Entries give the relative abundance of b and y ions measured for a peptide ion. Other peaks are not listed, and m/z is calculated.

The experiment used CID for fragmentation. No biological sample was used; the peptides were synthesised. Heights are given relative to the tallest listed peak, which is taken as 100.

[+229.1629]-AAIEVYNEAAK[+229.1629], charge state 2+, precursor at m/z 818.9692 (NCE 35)
301.207 / 24 b1
372.244 / 49 b2
376.276 / 35 y1
447.313 / 26 y2
485.328 / 45 b3
518.350 / 46 y3
614.371 / 100 b4
647.393 / 19 y4
713.440 / 66 b5
761.435 / 47 y5
876.503 / 32 b6
924.499 / 83 y6
990.546 / 18 b7
1023.567 / 56 y7
1119.588 / 37 b8
1152.610 / 59 y8
1190.625 / 23 b9
1261.663 / 23 b10
1265.694 / 25 y9
1336.731 / 26 y10

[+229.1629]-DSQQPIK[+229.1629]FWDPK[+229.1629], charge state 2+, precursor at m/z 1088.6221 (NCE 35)
345.197 / 2 b1
376.276 / 5 y1
473.328 / 89 y2
560.288 / 3 b3
588.355 / 2 y3
628.374 / 2 b7++
688.346 / 10 b4
701.908 / 2 b8++
744.953 / 3 y8++
774.435 / 2 y4
785.399 / 1 b5
794.948 / 2 b9++
852.461 / 68 b10++
898.483 / 3 b6
916.527 / 24 y11++
921.503 / 5 y5
1255.741 / 7 b7
1278.761 / 3 y6
1402.809 / 6 b8
1488.898 / 7 y8
1588.889 / 5 b9
1703.916 / 100 b10
1832.047 / 2 y11

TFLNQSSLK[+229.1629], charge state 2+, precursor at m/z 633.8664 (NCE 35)
249.123 / 12 b2
332.216 / 1 y4++
362.207 / 9 b3
376.276 / 100 y1
396.245 / 2 y5++
453.266 / 15 y6++
476.250 / 9 b4
489.360 / 42 y2
509.808 / 65 y7++
576.392 / 55 y3
583.343 / 5 y8++
604.309 / 44 b5
663.424 / 77 y4
691.341 / 9 b6
778.373 / 6 b7
791.482 / 22 y5
891.457 / 18 b8
905.525 / 29 y6
1018.609 / 8 y7

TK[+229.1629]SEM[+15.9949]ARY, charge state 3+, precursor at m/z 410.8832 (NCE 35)
182.081 / 8 y1
230.160 / 26 b2++
273.676 / 4 b3++
278.631 / 8 y4++
338.182 / 27 y2
343.152 / 12 y5++
386.668 / 93 y6++
447.234 / 3 b6++
459.313 / 100 b2
525.284 / 15 b7++
546.345 / 10 b3
556.255 / 55 y4
565.297 / 5 y7++
675.387 / 3 b4
685.297 / 6 y5
772.329 / 14 y6

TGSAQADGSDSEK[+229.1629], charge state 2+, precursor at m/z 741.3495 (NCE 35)
246.108 / 2 b3
317.146 / 9 b4
376.276 / 52 y1
426.219 / 1 y6++
445.204 / 22 b5
505.318 / 27 y2
516.241 / 22 b6
519.251 / 6 y8++
583.280 / 36 y9++
592.350 / 64 y3
618.799 / 9 y10++
631.268 / 48 b7
662.315 / 34 y11++
688.290 / 21 b8
690.826 / 16 y12++
707.377 / 63 y4
775.322 / 6 b9
794.409 / 28 y5
851.431 / 95 y6
890.349 / 17 b10
966.458 / 100 y7
977.381 / 4 b11
1037.495 / 66 y8
1106.423 / 7 b12
1165.553 / 5 y9

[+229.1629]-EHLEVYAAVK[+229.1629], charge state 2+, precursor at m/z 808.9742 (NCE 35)
359.213 / 28 b1
376.276 / 72 y1
419.237 / 5 b5++
475.344 / 30 y2
496.272 / 46 b2
500.769 / 7 b6++
536.287 / 7 b7++
546.381 / 38 y3
561.342 / 7 y8++
571.806 / 4 b8++
609.356 / 41 b3
617.418 / 51 y4
621.340 / 3 b9++
629.871 / 13 y9++
738.398 / 95 b4
780.482 / 100 y5
837.467 / 50 b5
879.550 / 48 y6
1000.530 / 41 b6
1008.593 / 64 y7
1071.567 / 27 b7
1121.677 / 30 y8
1142.604 / 36 b8
1241.673 / 37 b9
1258.736 / 31 y9

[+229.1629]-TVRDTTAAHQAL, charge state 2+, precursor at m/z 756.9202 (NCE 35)
468.257 / 5 y4
523.296 / 5 b8++
539.294 / 5 y5
591.815 / 29 y11++
610.331 / 5 y6
655.854 / 100 b10++
691.373 / 83 b11++
701.414 / 20 b4
711.378 / 2 y7
812.426 / 7 y8
903.510 / 2 b6
974.547 / 5 b7
1045.584 / 15 b8
1182.643 / 10 b9

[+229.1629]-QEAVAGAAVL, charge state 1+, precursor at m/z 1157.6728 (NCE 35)
358.229 / 3 b1
487.271 / 12 b2
558.308 / 19 b3
657.377 / 32 b4
728.414 / 29 b5
785.435 / 23 b6
856.473 / 52 b7
927.510 / 83 b8
1026.578 / 100 b9

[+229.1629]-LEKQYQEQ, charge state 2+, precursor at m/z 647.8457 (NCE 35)
276.119 / 15 y2
343.254 / 2 b1
364.729 / 3 b4++
404.178 / 14 y3
446.260 / 5 b5++
472.297 / 2 b2
476.722 / 2 y7++
510.290 / 26 b6++
567.241 / 32 y4
574.811 / 100 b7++
600.392 / 56 b3
695.299 / 13 y5
728.450 / 28 b4
891.514 / 54 b5
1019.572 / 81 b6
1148.615 / 26 b7